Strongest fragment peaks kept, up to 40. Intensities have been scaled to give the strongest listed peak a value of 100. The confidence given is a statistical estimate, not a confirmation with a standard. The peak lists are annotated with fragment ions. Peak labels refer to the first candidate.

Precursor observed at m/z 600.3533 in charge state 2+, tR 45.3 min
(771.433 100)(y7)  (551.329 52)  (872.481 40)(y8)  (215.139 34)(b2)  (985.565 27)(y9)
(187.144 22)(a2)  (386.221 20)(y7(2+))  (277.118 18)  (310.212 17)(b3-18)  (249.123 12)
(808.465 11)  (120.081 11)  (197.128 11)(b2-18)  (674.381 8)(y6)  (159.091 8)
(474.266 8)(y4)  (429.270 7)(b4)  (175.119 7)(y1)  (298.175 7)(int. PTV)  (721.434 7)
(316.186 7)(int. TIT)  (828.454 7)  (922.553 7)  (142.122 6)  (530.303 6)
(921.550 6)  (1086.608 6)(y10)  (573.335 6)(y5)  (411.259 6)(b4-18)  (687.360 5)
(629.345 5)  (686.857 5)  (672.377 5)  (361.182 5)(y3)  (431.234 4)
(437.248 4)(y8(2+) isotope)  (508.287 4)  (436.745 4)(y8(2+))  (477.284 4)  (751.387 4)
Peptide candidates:
#1 LTITPTVLGER | 0.99
Modifications: none
Chemical formula: C53H94N14O17
Monoisotopic mass: 1198.6921 Da
Mass error: -0.1 ppm
Matched intensity: 65%
Bond coverage: 9 of 10
Organism: Homo sapiens
Observed mass: 1198.692 Da

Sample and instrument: Organism of origin: Homo sapiens. Dissociation method: HCD.